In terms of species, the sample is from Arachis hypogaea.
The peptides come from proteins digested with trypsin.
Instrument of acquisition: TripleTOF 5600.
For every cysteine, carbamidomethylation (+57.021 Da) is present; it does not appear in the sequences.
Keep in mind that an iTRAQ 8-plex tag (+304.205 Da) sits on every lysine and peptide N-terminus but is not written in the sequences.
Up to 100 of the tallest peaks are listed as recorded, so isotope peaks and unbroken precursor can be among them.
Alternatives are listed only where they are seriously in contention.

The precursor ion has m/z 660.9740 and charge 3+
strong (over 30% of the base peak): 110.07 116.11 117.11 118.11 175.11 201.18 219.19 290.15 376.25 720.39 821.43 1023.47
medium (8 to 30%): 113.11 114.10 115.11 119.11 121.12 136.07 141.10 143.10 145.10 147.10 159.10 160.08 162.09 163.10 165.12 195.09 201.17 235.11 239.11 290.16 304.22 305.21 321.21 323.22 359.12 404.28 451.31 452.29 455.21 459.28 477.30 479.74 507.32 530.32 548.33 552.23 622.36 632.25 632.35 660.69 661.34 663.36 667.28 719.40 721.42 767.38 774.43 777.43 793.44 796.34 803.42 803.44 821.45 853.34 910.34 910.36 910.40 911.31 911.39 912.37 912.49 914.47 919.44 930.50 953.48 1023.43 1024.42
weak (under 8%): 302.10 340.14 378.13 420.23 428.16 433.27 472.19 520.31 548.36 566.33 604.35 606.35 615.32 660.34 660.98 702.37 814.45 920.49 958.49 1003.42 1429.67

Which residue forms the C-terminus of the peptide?
Arginine (R)

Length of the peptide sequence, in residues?
The peptide is 16 residues long.

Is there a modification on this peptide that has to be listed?
Modified: yes (deamidation on N5 and deamidation on N15).

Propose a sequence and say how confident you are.
ATAGN[+0.9840]THLGGEDFDN[+0.9840]R
Probability: 98%

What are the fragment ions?
290.15 y2; 552.23 y4; 667.28 y5; 853.34 y7; 910.36 y8; 1023.43 y9; 376.25 b1; 477.30 b2; 548.33 b3; 720.39 b5; 821.43 b6; 958.49 b7; 1429.67 b12; 459.28 b2-H2O; 530.32 b3-H2O; 702.37 b5-H2O; 803.42 b6-H2O; 793.44 a6; 930.50 a7; 660.98 precursor+++; 302.10 internal-GED; 359.12 internal-GGED; 378.13 internal-DFD; 113.11 reporter; 114.10 reporter; 115.11 reporter; 116.11 reporter; 117.11 reporter; 118.11 reporter; 119.11 reporter; 121.12 reporter